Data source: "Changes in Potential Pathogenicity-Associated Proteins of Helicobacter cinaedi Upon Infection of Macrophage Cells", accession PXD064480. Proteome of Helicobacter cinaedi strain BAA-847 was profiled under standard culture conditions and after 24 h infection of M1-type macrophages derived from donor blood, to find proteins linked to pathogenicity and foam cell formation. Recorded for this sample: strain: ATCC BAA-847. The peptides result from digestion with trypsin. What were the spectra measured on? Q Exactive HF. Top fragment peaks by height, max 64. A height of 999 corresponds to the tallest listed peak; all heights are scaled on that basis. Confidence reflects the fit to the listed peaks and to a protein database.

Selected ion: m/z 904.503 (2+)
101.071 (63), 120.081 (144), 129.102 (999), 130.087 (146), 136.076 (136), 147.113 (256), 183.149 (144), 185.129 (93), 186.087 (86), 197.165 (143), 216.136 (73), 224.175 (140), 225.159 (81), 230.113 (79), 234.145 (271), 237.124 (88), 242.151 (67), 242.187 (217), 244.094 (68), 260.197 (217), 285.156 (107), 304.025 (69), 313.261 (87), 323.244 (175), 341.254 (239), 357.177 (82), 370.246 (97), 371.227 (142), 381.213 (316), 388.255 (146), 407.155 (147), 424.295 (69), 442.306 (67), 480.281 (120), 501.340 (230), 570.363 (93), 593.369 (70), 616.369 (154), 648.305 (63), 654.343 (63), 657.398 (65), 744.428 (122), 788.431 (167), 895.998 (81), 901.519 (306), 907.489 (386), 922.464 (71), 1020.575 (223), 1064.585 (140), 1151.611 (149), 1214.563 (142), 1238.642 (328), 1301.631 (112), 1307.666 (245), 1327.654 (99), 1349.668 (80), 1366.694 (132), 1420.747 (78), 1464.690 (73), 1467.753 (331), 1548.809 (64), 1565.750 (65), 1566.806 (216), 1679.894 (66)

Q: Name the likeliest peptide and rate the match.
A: KLVTQSMIYQDIQLK
Certainty: 0.99

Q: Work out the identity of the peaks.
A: 129.102: y1-H2O, 907.489: y7, 1467.753: y12, 1238.642: y10, 901.519: b8, 147.113: y1, 1307.666: b11, 341.254: b3, 501.340: y4, 1020.575: y8, 260.197: y2, 242.187: b2, 1566.806: y13, 323.244: b3-H2O, 788.431: b7, 616.369: y5, 1151.611: y9, 407.155: int(YQD), 388.255: y3, 130.087: y1-NH3, 371.227: y3-NH3, 1064.585: b9, 224.175: b2-H2O, 136.076: imm(Y), 1366.694: y11, 744.428: y6, 370.246: y3-H2O, 570.363: b5, 313.261: a3, 357.177: int(QDI), 225.159: b2-NH3, 895.998: precursor-NH3 2+, 1349.668: y11-NH3, 230.113: int(TQ), 1420.747: b12, 424.295: b4-H2O, 244.094: int(QD), 242.151: int(IQ), 442.306: b4, 1679.894: y14, 657.398: b6, 1548.809: b13, 654.343: b11 2+, 101.071: imm(Q)
Probably mixed in: KLTYGTEEYEIVFSK/2 at m/z 903.96, with 234.145: y2, 381.213: y3, 480.281: y4, 593.369: y5, 1214.563: b10, 1301.631: y11, 1464.690: y12